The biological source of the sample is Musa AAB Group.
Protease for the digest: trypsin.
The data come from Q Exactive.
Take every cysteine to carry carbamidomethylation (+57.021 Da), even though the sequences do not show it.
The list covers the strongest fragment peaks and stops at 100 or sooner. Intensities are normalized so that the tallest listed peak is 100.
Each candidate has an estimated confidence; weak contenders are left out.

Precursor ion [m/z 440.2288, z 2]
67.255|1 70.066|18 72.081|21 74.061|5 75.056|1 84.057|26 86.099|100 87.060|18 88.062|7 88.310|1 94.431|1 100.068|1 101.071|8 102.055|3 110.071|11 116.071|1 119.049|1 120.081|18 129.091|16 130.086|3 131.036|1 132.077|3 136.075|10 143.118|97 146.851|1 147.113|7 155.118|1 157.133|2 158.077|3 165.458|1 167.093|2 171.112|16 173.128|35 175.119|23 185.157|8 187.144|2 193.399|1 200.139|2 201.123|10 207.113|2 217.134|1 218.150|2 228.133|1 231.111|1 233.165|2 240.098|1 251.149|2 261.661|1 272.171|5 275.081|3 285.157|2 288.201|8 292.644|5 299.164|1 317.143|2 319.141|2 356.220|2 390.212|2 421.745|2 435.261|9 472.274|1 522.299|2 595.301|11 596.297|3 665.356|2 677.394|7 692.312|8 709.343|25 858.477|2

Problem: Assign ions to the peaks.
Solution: y1 +R = 175.119, y2 +L = 288.201, y4 +CF = 595.301, y5 +N = 709.343, b2 +GL = 171.112, b3 +N = 285.157, y5-NH3 = 692.312, a2 = 143.118, LN-CO internal = 200.139, LN internal = 228.133, NC internal = 275.081, F immonium = 120.081

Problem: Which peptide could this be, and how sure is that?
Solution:
#1 GLNCFLR (very likely)

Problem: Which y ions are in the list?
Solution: y1, y2, y4 and y5.

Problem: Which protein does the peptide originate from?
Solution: (wild Malaysian banana) hypothetical protein (GSMUA_283010.1, A0A804JAJ4, Musa acuminata), residues 219 to 225; it is shared, with other genes numbering 1.